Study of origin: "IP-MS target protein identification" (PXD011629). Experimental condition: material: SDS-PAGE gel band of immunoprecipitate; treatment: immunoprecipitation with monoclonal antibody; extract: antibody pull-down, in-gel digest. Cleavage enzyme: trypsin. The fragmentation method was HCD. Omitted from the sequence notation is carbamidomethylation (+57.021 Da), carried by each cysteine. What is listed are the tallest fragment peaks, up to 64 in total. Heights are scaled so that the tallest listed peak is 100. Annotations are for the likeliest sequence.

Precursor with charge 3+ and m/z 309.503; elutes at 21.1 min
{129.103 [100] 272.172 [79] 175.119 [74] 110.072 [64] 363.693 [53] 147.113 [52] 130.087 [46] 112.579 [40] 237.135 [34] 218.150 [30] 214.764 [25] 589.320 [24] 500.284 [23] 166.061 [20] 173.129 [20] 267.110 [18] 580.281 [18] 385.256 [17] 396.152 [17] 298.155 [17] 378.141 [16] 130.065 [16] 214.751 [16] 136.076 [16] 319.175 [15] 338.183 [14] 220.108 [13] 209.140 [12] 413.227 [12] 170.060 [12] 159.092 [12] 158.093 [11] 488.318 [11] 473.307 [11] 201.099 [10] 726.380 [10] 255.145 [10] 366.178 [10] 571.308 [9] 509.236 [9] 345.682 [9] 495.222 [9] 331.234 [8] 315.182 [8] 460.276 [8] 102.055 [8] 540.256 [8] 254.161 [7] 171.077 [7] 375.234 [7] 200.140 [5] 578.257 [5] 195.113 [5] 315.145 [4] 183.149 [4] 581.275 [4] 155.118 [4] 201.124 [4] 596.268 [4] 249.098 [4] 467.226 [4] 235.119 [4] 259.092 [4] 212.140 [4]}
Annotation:
  147.113 y1 +K
  218.150 y2 +A
  331.234 y3 +L
  460.276 y4 +E
  589.320 y5 +E
  726.380 y6 +H
  363.693 y6(2+)
  413.227 y7(2+) +V
  201.124 b2 +TV
  338.183 b3 +H
  467.226 b4 +E
  596.268 b5 +E
  129.103 y1-H2O
  130.087 y1-NH3
  200.140 y2-H2O
  571.308 y5-H2O
  578.257 b5-H2O
  173.129 a2
  366.178 internal VHE
  378.141 internal HEE-H2O
  396.152 internal HEE
  495.222 internal VHEE
  509.236 internal HEEL
  102.055 E immonium
  110.072 H immonium
Plausible peptides: {"TVHEELAK": 0.99}
PTMs: none
Calculated mass: 925.4869 Da
Intensity explained: 47%
Bond coverage: 7 of 7
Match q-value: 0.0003